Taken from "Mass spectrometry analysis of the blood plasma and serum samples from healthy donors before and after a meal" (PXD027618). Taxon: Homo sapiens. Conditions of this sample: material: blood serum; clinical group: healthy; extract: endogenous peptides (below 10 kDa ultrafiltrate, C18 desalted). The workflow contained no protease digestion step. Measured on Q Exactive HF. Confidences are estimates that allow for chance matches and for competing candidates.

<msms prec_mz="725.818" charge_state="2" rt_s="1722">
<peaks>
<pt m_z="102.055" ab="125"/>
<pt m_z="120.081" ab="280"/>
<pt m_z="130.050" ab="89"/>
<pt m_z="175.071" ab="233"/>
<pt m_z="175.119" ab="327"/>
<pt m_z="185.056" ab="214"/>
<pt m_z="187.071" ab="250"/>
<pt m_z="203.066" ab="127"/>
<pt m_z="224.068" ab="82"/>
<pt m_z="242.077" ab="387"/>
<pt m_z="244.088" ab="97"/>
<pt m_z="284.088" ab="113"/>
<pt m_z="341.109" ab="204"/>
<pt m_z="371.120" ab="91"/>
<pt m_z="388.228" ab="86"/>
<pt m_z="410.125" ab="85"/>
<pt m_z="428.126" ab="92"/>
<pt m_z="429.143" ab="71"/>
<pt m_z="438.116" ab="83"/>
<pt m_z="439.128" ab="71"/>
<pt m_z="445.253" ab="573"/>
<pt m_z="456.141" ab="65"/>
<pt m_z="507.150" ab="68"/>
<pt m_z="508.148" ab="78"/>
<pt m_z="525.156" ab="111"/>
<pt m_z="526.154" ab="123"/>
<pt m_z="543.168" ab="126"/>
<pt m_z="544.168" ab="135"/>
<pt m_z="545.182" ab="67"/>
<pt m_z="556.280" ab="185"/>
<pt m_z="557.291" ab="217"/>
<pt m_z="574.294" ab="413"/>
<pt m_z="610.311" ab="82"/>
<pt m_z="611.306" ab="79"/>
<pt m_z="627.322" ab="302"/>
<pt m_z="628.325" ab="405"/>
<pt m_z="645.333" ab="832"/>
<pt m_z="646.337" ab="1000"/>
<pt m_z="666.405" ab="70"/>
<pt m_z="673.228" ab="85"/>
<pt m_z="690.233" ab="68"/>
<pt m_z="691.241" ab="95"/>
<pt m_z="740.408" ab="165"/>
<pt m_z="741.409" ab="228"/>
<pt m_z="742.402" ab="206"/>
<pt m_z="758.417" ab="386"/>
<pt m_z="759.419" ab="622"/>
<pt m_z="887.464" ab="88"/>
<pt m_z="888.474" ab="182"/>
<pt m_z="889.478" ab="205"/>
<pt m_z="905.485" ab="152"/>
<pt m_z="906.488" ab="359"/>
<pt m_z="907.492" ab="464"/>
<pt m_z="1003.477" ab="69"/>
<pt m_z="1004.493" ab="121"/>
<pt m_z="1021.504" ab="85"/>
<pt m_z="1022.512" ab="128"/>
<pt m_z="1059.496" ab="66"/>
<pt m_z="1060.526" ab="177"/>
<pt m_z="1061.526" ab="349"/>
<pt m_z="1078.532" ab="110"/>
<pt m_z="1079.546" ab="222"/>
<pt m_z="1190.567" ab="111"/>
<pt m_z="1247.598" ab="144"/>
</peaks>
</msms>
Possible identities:
  SDQDDEIEKTDR [good, 90%]
Elemental formula: C56H91N17O28; Calculated mass: 1449.6219 Da; Share of listed intensity explained: 9%; Bonds covered: 3 of 11; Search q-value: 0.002; Protein: Ankyrin-3 (ANK3, Q12955); Location: 1445-1456; Protein's organism: Homo sapiens
Marked peaks:
E immonium	102.055
a2	175.071
y1	175.119
b2-H2O	185.056
b2	203.066
b5-H2O	543.168
b6	690.233